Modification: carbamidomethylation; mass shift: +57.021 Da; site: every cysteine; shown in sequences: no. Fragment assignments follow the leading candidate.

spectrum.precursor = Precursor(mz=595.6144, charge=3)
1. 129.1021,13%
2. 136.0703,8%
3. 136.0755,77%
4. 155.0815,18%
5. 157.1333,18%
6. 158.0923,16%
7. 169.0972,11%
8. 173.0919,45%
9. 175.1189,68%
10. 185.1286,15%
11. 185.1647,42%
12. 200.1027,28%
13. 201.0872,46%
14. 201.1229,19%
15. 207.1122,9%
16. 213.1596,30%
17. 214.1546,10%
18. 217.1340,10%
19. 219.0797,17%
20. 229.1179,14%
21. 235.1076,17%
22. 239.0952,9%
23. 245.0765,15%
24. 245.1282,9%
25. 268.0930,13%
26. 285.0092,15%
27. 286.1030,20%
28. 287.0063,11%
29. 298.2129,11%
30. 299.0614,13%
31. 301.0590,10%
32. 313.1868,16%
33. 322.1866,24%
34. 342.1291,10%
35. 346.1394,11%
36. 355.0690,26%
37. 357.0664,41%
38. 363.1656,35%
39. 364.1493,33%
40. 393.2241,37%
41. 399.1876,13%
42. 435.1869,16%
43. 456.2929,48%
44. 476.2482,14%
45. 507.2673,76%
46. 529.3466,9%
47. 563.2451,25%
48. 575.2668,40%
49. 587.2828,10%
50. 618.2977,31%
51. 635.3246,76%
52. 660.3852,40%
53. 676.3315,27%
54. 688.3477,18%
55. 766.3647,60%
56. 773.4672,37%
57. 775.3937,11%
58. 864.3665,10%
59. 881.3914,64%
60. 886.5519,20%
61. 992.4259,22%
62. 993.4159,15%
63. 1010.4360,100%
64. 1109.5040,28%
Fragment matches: y1+ +R (175.1189), y2+ +F (322.1866), y3+ +A (393.2241), y4+ +N (507.2673), y5+ +Q (635.3246), y6+ +M (766.3647), y7+ +D (881.3914), y8+ +E (1010.4360), y9+ +V (1109.5040), b2+ +AE (201.0872), b3+ +Y (364.1493), b4+ +A (435.1869), b5+ +Q (563.2451), b6+ +L (676.3315), b7+ +V (775.3937), y1-NH3+ (158.0923), y5-NH3+ (618.2977), y7-NH3+ (864.3665), y8-H2O+ (992.4259), y8-NH3+ (993.4159), b3-H2O+ (346.1394), a2+ (173.0919), int(LV-CO) (185.1647), int(AQ) (200.1027), int(VE-CO) (201.1229), int(YA-CO) (207.1122), int(LV) (213.1596), int(VE) (229.1179), int(YA) (235.1076), int(ED) (245.0765), int(AQL) (313.1868), int(YAQ) (363.1656), int(YAQL) (476.2482), immonium Y (136.0755)
Peptide: AEYAQLVEDMQNAFR
Confidence in the match: 99%
Elemental formula: C77H117N21O26S
Mass error: +0.8 ppm
Matched intensity: 68%
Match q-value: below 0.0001

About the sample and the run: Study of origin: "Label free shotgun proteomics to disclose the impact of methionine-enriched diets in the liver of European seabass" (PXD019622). Sample organism: Dicentrarchus labrax. Experimental condition: material: liver; time: 85 days of feeding. Proteins were digested with trypsin. Analysis was carried out on Q Exactive.